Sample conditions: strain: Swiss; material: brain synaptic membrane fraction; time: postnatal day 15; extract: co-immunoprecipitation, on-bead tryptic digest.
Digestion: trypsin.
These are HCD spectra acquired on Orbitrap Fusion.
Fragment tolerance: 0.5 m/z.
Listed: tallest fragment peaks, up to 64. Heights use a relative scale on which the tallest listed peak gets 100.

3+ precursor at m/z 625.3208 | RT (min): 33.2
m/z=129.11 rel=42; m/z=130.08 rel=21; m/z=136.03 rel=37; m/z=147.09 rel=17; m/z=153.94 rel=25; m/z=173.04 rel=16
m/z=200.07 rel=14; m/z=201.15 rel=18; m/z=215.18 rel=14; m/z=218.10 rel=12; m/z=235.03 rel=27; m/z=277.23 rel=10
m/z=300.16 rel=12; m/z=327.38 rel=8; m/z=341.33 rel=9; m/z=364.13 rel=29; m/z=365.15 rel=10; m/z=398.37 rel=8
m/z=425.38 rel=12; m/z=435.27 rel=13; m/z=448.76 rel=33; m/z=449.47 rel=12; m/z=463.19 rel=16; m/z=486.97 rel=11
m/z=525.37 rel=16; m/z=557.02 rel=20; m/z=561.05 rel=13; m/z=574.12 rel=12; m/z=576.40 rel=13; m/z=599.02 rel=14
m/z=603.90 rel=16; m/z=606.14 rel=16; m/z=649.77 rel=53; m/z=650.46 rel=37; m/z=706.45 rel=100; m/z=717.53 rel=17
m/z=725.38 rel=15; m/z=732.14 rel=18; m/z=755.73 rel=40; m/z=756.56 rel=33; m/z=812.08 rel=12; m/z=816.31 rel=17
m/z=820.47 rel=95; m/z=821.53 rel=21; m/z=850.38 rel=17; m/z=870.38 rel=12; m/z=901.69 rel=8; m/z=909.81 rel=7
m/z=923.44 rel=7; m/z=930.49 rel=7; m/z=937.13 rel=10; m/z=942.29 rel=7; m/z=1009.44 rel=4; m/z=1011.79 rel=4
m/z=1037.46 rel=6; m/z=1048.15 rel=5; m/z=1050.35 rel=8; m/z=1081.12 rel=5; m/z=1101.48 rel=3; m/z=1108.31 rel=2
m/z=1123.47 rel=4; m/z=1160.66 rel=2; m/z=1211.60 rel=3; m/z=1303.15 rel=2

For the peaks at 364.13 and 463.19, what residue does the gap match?
The interval measures 99.06 and matches valine (V), residue mass 99.07.

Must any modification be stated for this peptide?
Yes; oxidation on M2.

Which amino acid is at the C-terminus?
Arginine, symbol R.

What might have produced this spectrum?
1. SM(ox)EVLSVTDGGSPVPARR, probability 0.99

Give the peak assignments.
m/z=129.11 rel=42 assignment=n/a; m/z=130.08 rel=21 assignment=n/a; m/z=136.03 rel=37 assignment=n/a; m/z=147.09 rel=17 assignment=n/a; m/z=153.94 rel=25 assignment=n/a; m/z=173.04 rel=16 assignment=n/a
m/z=200.07 rel=14 assignment=n/a; m/z=201.15 rel=18 assignment=n/a; m/z=215.18 rel=14 assignment=n/a; m/z=218.10 rel=12 assignment=n/a; m/z=235.03 rel=27 assignment=b2+; m/z=277.23 rel=10 assignment=n/a
m/z=300.16 rel=12 assignment=n/a; m/z=327.38 rel=8 assignment=n/a; m/z=341.33 rel=9 assignment=n/a; m/z=364.13 rel=29 assignment=b3+; m/z=365.15 rel=10 assignment=b3+ iso1; m/z=398.37 rel=8 assignment=n/a
m/z=425.38 rel=12 assignment=n/a; m/z=435.27 rel=13 assignment=a4+; m/z=448.76 rel=33 assignment=y9++; m/z=449.47 rel=12 assignment=n/a; m/z=463.19 rel=16 assignment=b4+; m/z=486.97 rel=11 assignment=n/a
m/z=525.37 rel=16 assignment=n/a; m/z=557.02 rel=20 assignment=y11++; m/z=561.05 rel=13 assignment=n/a; m/z=574.12 rel=12 assignment=n/a; m/z=576.40 rel=13 assignment=b5+; m/z=599.02 rel=14 assignment=n/a
m/z=603.90 rel=16 assignment=n/a; m/z=606.14 rel=16 assignment=y12++; m/z=649.77 rel=53 assignment=y13++; m/z=650.46 rel=37 assignment=n/a; m/z=706.45 rel=100 assignment=y14++; m/z=717.53 rel=17 assignment=n/a
m/z=725.38 rel=15 assignment=n/a; m/z=732.14 rel=18 assignment=n/a; m/z=755.73 rel=40 assignment=y15++; m/z=756.56 rel=33 assignment=n/a; m/z=812.08 rel=12 assignment=n/a; m/z=816.31 rel=17 assignment=n/a
m/z=820.47 rel=95 assignment=y16++; m/z=821.53 rel=21 assignment=n/a; m/z=850.38 rel=17 assignment=b17++; m/z=870.38 rel=12 assignment=n/a; m/z=901.69 rel=8 assignment=n/a; m/z=909.81 rel=7 assignment=n/a
m/z=923.44 rel=7 assignment=n/a; m/z=930.49 rel=7 assignment=n/a; m/z=937.13 rel=10 assignment=n/a; m/z=942.29 rel=7 assignment=n/a; m/z=1009.44 rel=4 assignment=n/a; m/z=1011.79 rel=4 assignment=n/a
m/z=1037.46 rel=6 assignment=n/a; m/z=1048.15 rel=5 assignment=n/a; m/z=1050.35 rel=8 assignment=n/a; m/z=1081.12 rel=5 assignment=n/a; m/z=1101.48 rel=3 assignment=n/a; m/z=1108.31 rel=2 assignment=n/a
m/z=1123.47 rel=4 assignment=n/a; m/z=1160.66 rel=2 assignment=n/a; m/z=1211.60 rel=3 assignment=y12+; m/z=1303.15 rel=2 assignment=n/a

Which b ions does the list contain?
b2, b3, b4, b5 and b17.